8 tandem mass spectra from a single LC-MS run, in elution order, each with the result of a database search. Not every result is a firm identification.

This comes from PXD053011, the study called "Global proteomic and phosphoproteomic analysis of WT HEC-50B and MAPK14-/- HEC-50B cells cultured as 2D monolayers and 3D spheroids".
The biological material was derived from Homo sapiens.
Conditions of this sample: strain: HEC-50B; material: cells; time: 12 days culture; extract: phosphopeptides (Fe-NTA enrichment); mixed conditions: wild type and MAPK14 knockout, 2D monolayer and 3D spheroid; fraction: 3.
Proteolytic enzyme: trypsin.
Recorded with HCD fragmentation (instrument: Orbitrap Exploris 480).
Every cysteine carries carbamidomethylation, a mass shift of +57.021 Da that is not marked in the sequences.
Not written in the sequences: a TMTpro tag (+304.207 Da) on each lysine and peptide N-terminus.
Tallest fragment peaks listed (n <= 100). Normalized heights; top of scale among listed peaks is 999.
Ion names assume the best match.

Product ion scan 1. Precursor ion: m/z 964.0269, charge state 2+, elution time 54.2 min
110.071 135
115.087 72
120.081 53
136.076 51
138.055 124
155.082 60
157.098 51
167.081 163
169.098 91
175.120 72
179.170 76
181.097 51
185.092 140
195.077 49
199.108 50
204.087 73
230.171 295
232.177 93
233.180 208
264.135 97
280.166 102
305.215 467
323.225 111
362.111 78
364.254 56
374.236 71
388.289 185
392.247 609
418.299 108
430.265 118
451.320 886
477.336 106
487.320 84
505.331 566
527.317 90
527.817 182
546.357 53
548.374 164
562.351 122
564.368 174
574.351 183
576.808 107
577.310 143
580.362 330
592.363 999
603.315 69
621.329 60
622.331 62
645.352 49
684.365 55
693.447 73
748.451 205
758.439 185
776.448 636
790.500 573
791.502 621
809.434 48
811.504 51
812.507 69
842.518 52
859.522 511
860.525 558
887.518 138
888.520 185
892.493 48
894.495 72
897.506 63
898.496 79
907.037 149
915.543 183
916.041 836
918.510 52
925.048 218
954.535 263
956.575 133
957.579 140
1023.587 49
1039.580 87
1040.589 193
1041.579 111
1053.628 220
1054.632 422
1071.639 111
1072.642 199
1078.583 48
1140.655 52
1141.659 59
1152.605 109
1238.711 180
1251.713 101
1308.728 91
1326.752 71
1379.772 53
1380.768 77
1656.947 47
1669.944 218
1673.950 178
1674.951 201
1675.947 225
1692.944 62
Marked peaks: 451.320 = y1 +K, 580.362 = y2 +E, 693.447 = y3 +L, 790.500 = y4 +P, 392.247 = b1 +S, 505.331 = b2 +L, 592.363 = b3 +S, 776.448 = b5 +PS, 562.351 = y2-H2O, 859.522 = y5-H3PO4, 956.575 = y6-H3PO4, 1053.628 = y7-H3PO4, 527.317 = y7-H3PO4++, 1140.655 = y8-H3PO4, 487.320 = b2-H2O, 574.351 = b3-H2O, 758.439 = b5-H2O, 1039.580 = b8-H3PO4, 364.254 = a1, 477.336 = a2, 564.368 = a3, 748.451 = a5, 362.111 = internal PPS[Phospho], 305.215 = intact tag, 860.525 = y5-H3PO4 iso1, 957.579 = y6-H3PO4 iso1, 1141.659 = y8-H3PO4 iso1
Assignment: SLSPSPPS[Phospho]PLEK
Posterior probability: 0.99
Formula: C71[13C]14H142N15[15N]4O28P
Mass error: +1.7 ppm
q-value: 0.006
Protein: Microtubule-associated protein 1B (MAP1B, P46821)

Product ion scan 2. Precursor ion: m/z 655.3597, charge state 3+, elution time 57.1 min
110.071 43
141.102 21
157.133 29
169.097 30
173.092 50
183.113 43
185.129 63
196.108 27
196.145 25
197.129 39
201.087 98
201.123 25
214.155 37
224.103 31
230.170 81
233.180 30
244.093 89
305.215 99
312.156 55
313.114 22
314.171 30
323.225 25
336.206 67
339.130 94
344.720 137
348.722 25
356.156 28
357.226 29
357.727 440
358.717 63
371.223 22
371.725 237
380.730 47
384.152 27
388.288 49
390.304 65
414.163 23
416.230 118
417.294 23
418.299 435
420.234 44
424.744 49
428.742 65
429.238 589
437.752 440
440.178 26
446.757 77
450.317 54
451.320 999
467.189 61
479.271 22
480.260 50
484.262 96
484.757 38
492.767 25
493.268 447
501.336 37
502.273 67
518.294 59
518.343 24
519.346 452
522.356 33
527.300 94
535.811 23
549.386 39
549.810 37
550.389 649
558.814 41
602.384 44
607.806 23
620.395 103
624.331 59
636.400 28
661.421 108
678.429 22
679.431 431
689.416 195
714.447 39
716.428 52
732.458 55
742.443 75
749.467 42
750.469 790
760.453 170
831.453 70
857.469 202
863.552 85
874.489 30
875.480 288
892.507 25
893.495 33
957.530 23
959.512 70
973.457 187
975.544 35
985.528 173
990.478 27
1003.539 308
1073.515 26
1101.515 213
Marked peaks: 451.320 = y1 +K, 550.389 = y2 +V, 679.431 = y3 +E, 750.469 = y4 +A, 863.552 = y5 +I, 418.299 = b1 +I, 519.346 = b2 +T, 620.395 = b3 +T, 973.457 = b6 +S[Phospho]AD, 1101.515 = b7 +Q, 661.421 = y3-H2O, 732.458 = y4-H2O, 501.336 = b2-H2O, 602.384 = b3-H2O, 689.416 = b4-H3PO4, 760.453 = b5-H3PO4, 875.480 = b6-H3PO4, 1003.539 = b7-H3PO4, 390.304 = a1, 1073.515 = a7, 157.133 = internal IA-CO, 173.092 = internal AE-CO, 185.129 = internal IA, 201.087 = internal AE, 244.093 = internal DQ, 314.171 = internal IAE, 305.215 = intact tag
Assignment: ITTS[Phospho]ADQIAEVK
Posterior probability: 0.98
Formula: C70[13C]14H145N16[15N]4O30P
Mass error: +2.5 ppm
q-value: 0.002
Protein: Protein phosphatase Slingshot homolog 2 (SSH2, Q76I76)

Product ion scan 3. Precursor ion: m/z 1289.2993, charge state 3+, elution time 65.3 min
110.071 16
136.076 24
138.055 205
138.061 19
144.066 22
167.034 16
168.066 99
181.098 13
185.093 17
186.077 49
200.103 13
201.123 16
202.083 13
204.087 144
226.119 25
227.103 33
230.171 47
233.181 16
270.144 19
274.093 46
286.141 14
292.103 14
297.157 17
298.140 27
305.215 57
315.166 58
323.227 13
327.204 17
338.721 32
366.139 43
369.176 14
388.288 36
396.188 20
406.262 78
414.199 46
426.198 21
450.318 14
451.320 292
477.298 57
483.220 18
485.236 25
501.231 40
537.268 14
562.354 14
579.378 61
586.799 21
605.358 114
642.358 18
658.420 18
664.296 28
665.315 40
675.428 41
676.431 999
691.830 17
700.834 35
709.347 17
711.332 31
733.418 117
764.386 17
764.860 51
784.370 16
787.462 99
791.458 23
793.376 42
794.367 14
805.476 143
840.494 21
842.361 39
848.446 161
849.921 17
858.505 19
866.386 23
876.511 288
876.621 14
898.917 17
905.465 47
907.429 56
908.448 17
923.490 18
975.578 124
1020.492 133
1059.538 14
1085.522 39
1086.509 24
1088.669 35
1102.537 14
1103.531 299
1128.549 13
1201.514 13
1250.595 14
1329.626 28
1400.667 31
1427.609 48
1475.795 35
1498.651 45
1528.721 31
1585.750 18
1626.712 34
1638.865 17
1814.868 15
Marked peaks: 451.320 = y1 +K, 579.378 = y2 +Q, 676.431 = y3 +P, 338.721 = y3++, 805.476 = y4 +E, 876.511 = y5 +A, 975.578 = y6 +V, 1088.669 = y7 +L, 1475.795 = y11, 1638.865 = y12 +Y, 406.262 = b1 +T, 477.298 = b2 +A, 605.358 = b3 +Q, 733.418 = b4 +Q, 848.446 = b5 +N[Deamidated], 905.465 = b6 +G, 1020.492 = b7 +D, 562.354 = y2-NH3, 658.420 = y3-H2O, 787.462 = y4-H2O, 858.505 = y5-H2O, 1103.531 = b8-H2O, 1329.626 = b10-H2O, 1400.667 = b11-H2O, 1528.721 = b12-H2O, 1585.750 = b13-H2O, 200.103 = internal AQ, 202.083 = internal SN, 226.119 = internal PQ, 227.103 = internal PE, 286.141 = internal GLD, 297.157 = internal SNL-H2O, 298.140 = internal PEA, 315.166 = internal SNL, 327.204 = internal NLV, 414.199 = internal QGLD, 426.198 = internal PEAQ, 483.220 = internal PEAQG, 136.076 = imm(Y), 305.215 = intact tag
Assignment: TAQQN[Deamidated]GDTPEAQGLDIT[Phospho]TYGESNLVAEPQK isolated at M+1
Posterior probability: 0.90
Formula: C149[13C]14H261N38[15N]4O63P
Protein: Condensin complex subunit 2 (NCAPH, Q15003)

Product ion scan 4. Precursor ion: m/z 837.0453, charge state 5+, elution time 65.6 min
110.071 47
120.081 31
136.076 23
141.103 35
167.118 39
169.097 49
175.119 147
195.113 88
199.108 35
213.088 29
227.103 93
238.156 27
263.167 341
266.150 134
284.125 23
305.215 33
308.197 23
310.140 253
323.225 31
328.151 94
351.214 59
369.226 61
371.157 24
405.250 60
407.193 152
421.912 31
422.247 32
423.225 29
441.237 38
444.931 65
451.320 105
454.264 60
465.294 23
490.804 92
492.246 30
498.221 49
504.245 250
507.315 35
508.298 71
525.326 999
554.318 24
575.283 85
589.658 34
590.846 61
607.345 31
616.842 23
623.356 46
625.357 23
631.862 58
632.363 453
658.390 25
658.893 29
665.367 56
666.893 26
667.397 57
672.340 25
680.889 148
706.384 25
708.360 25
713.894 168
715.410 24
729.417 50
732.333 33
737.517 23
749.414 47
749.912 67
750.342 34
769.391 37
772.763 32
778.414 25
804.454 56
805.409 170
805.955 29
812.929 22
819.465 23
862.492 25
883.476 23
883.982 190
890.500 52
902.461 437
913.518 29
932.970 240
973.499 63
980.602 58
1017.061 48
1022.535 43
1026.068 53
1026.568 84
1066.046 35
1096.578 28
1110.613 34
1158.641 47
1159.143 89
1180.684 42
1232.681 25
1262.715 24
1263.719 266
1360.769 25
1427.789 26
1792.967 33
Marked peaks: 175.119 = y1 +R, 525.326 = y4 +PPR, 263.167 = y4++, 1022.535 = y9, 1232.681 = y11 +PL, 616.842 = y11++, 665.367 = y12++ +P, 713.894 = y13++ +P, 749.414 = y14++ +A, 805.955 = y15++ +L, 862.492 = y16++ +L, 1026.068 = y19++ +PET, 1158.641 = y22++ +PPA, 772.763 = y22+++, 737.517 = b1 +K, 980.602 = b3 +QD, 490.804 = b3++, 1180.684 = b5 +AE, 590.846 = b5++, 932.970 = b11++, 507.315 = y4-H2O, 508.298 = y4-NH3, 1017.061 = y19-H2O++, 1263.719 = b6-H3PO4, 632.363 = b6-H3PO4++, 1360.769 = b7-H3PO4, 680.889 = b7-H3PO4++, 729.417 = b8-H3PO4++, 883.982 = b11-H3PO4++, 141.103 = internal PA-CO, 167.118 = internal PP-CO, 169.097 = internal PA, 195.113 = internal PP, 199.108 = internal TP, 213.088 = internal PD, 227.103 = internal PE, 266.150 = internal PPA, 308.197 = internal PPL, 310.140 = internal PPD, 328.151 = internal PET, 351.214 = internal PPR, 405.250 = internal PPPL, 407.193 = internal PPPD, 441.237 = internal PETL, 492.246 = internal PPAPE, 498.221 = internal PSTPD, 504.245 = internal PPPPD, 554.318 = internal PETLL, 575.283 = internal PPDPPA, 625.357 = internal PETLLA, 305.215 = intact tag, 749.912 = y14++ iso1, 1026.568 = y19++ iso1, 1159.143 = y22++ iso1
Assignment: KQDAET[Phospho]PPPPDPPAPETLLAPPPLPSTPDPPRR isolated at M+1
Posterior probability: 0.99
Formula: C173[13C]14H298N43[15N]4O58P
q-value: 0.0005
Protein: Proline and serine-rich protein 2 (PROSER2, Q86WR7)

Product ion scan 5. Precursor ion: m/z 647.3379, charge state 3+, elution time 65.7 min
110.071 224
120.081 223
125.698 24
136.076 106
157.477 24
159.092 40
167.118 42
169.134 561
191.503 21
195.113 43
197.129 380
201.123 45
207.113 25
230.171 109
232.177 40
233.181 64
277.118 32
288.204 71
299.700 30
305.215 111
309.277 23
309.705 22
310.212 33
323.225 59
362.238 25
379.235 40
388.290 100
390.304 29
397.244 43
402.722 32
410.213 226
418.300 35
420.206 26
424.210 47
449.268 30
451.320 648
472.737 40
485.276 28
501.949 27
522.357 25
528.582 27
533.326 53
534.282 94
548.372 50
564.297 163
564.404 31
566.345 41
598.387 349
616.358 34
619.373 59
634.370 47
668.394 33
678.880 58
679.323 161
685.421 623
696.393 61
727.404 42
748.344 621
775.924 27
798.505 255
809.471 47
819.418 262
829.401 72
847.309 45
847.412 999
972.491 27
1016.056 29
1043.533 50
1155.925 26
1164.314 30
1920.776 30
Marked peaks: 451.320 = y1 +K, 598.387 = y2 +F, 299.700 = y2++, 685.421 = y3 +S, 798.505 = y4 +I, 362.238 = b1 +G, 449.268 = b2 +S, 564.297 = b3 +D, 679.323 = b4 +D, 668.394 = y3-NH3, 748.344 = b5-H3PO4, 847.412 = b6-H3PO4, 1043.533 = b8-H3PO4, 169.134 = internal VP-CO, 197.129 = internal VP, 201.123 = internal IS, 310.212 = internal PVI, 397.244 = internal PVIS, 120.081 = imm(F), 305.215 = intact tag
Assignment: GSDDS[Phospho]VPVISFK isolated at M+1
Posterior probability: 0.90
Formula: C71[13C]14H138N15[15N]4O29P
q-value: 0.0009
Protein: Ribosomal protein S6 kinase delta-1 (RPS6KC1, Q96S38)

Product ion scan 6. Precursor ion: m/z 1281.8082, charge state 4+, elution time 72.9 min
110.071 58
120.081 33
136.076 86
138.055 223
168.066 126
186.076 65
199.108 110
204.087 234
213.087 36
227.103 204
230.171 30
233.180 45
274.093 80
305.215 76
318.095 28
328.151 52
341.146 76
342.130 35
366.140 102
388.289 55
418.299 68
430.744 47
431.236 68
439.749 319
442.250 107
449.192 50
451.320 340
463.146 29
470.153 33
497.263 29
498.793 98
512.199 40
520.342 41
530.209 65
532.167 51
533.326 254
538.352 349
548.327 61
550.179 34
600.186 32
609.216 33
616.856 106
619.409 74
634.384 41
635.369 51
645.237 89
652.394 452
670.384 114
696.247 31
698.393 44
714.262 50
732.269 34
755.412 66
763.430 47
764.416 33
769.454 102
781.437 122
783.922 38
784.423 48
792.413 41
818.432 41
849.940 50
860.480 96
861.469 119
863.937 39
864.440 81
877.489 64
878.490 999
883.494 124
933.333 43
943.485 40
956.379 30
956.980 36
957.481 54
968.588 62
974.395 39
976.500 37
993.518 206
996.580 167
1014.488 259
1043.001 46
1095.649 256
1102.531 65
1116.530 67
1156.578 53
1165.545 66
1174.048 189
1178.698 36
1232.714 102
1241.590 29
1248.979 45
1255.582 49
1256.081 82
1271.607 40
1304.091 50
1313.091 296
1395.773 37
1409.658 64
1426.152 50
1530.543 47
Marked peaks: 451.320 = y1 +K, 538.352 = y2 +S, 652.394 = y3 +N, 781.437 = y4 +E, 878.490 = y5 +P, 439.749 = y5++, 993.518 = y6 +D, 497.263 = y6++, 1156.578 = y7 +Y, 1271.607 = y8 +D, 418.299 = b1 +L, 533.326 = b2 +D, 670.384 = b3 +H, 769.454 = b4 +V, 883.494 = b5 +N, 442.250 = b5++, 996.580 = b6 +I, 498.793 = b6++, 1095.649 = b7 +V, 548.327 = b7++, 1232.714 = b8 +H, 616.856 = b8++, 1395.773 = b9 +Y, 698.393 = b9++, 755.412 = b10++ +N, 783.922 = b11++ +G, 863.937 = b12++ +C, 956.980 = b13++ +W, 1014.488 = b14++ +D, 1043.001 = b15++ +G, 1116.530 = b16++ +F, 1174.048 = b17++ +D, 1255.582 = b18++ +Y, 1313.091 = b19++ +D, 1426.152 = b21++ +PE, 520.342 = y2-H2O, 634.384 = y3-H2O, 635.369 = y3-NH3, 763.430 = y4-H2O, 764.416 = y4-NH3, 860.480 = y5-H2O, 861.469 = y5-NH3, 430.744 = y5-H2O++, 431.236 = y5-NH3++, 976.500 = y6-NH3, 1165.545 = b17-NH3++, 1304.091 = b19-H2O++, 968.588 = a6, 199.108 = internal PE-CO, 213.087 = internal DP, 227.103 = internal PE, 318.095 = internal DDS, 328.151 = internal PET, 341.146 = internal PEN, 342.130 = internal DPE, 110.071 = imm(H), 120.081 = imm(F), 136.076 = imm(Y), 305.215 = intact tag, 784.423 = b11++ iso1, 864.440 = b12++ iso1, 957.481 = b13++ iso1, 1256.081 = b18++ iso1
Assignment: LDHVNIVHYNGCWDGFDYDPETS[Phospho]DDSLESSDYDPENSK isolated at M+1
Posterior probability: 0.25
Runners-up: LDHVNIVHYNGCWDGFDYDPETSDDS[Phospho]LESSDYDPENSK isolated at M+1 - 0.25; LDHVNIVHYNGCWDGFDYDPETSDDSLES[Phospho]SDYDPENSK isolated at M+1 - 0.20; LDHVNIVHYNGCWDGFDYDPETSDDSLESS[Phospho]DYDPENSK isolated at M+1 - 0.20
Protein: Interferon-induced, double-stranded RNA-activated protein kinase (EIF2AK2, P19525)

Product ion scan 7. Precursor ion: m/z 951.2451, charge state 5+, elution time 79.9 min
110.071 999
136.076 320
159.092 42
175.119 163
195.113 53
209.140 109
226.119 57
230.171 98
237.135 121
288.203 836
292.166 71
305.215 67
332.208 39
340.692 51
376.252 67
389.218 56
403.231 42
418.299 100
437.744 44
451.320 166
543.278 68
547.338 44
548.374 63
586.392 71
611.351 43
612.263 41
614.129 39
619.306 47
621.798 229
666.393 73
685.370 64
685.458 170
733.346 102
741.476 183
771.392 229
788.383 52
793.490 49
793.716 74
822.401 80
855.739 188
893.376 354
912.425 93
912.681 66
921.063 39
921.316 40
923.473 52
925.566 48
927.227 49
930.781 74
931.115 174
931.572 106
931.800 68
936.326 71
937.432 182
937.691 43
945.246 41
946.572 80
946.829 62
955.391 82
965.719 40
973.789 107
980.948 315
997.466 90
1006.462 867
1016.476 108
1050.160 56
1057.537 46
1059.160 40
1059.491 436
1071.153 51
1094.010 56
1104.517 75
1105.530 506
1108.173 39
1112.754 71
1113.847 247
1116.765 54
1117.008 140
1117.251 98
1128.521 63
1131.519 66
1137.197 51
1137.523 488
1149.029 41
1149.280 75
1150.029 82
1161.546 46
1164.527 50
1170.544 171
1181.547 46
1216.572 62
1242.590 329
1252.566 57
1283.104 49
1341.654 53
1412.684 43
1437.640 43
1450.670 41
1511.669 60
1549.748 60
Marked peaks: 175.119 = y1 +R, 288.203 = y2 +I, 403.231 = y3 +D, 619.306 = y5 +SE, 733.346 = y6 +N, 893.376 = y7 +C, 1006.462 = y8 +L, 1105.530 = y9 +V, 1242.590 = y10 +H, 621.798 = y10++, 1341.654 = y11 +V, 1412.684 = y12 +A, 788.383 = y13++ +Y, 1094.010 = y19++, 931.115 = y23+++, 418.299 = b1 +I, 547.338 = b2 +E, 822.401 = b4 +CD, 937.432 = b5 +D, 685.370 = b6++ +K, 771.392 = b8++ +GD, 980.948 = b12++, 793.716 = b15+++ +VRY, 1283.104 = b16++ +W, 855.739 = b16+++, 930.781 = b18+++ +PQ, 973.789 = b19+++ +E, 997.466 = b20+++ +A, 1016.476 = b21+++ +G, 1059.491 = b22+++ +E, 1113.847 = b23+++ +Y, 1137.523 = b24+++ +A, 1170.544 = b25+++ +V, 1181.547 = b15-NH3++, 209.140 = internal VH-CO, 226.119 = internal PQ, 237.135 = internal VH, 612.263 = internal PQEAGE, 110.071 = imm(H), 136.076 = imm(Y), 159.092 = imm(W), 305.215 = intact tag
Assignment: IECDDKGDGSCDVRYWPQEAGEYAVHVLCNSEDIR isolated at M+1
Posterior probability: 0.90
Runners-up: IECDDKGDGSCDVRYWPQ[Deamidated]EAGEYAVHVLCNSEDIR - 0.05
Formula: C189[13C]14H310N52[15N]4O69S3
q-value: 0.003
Protein: Filamin-A (FLNA, P21333)

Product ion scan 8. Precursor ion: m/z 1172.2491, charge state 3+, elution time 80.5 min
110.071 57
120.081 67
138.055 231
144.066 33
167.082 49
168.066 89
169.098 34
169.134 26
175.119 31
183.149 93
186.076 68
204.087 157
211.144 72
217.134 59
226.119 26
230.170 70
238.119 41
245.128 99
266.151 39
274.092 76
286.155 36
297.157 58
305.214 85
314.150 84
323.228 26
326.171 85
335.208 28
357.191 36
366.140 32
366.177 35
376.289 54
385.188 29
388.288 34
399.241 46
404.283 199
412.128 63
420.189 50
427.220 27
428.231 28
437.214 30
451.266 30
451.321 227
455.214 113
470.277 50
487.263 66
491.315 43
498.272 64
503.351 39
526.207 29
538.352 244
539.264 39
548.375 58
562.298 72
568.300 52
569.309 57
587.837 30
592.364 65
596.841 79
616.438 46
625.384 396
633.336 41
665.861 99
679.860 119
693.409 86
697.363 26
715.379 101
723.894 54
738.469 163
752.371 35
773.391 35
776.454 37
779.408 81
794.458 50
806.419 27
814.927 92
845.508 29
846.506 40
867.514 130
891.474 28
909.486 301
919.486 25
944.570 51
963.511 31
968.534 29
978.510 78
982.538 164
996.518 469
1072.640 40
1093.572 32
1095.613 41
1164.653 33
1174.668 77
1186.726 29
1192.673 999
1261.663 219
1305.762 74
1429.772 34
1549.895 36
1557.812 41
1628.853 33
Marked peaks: 451.321 = y1 +K, 538.352 = y2 +S, 625.384 = y3 +S, 738.469 = y4 +L, 867.514 = y5 +E, 982.538 = y6 +D, 1095.613 = y7 +L, 1192.673 = y8 +P, 596.841 = y8++, 1305.762 = y9 +I, 404.283 = b1 +V, 491.315 = b2 +S, 592.364 = b3 +T, 693.409 = b4 +T, 794.458 = b5 +T, 909.486 = b6 +D, 996.518 = b7 +S, 1093.572 = b8 +P, 1174.668 = y8-H2O, 587.837 = y8-H2O++, 776.454 = b5-H2O, 891.474 = b6-H2O, 978.510 = b7-H2O, 1261.663 = b10-H3PO4, 1557.812 = b13-H3PO4, 1628.853 = b14-H3PO4, 376.289 = a1, 169.098 = internal PA, 183.149 = internal IP-CO, 211.144 = internal IP, 217.134 = internal PF-CO, 245.128 = internal PF, 297.157 = internal PAQ, 326.171 = internal PLD, 412.128 = internal S[Phospho]PF, 455.214 = internal PLDE, 568.300 = internal PLDEL, 120.081 = imm(F), 305.214 = intact tag
Assignment: VSTTTDSPVS[Phospho]PAQAAS[Phospho]PFIPLDELSSK isolated at M+1
Posterior probability: 0.99
Formula: C136[13C]14H245N31[15N]4O56P2
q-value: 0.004
Protein: PPP2R1A-PPP2R2A-interacting phosphatase regulator 1 (PABIR1, Q96E09)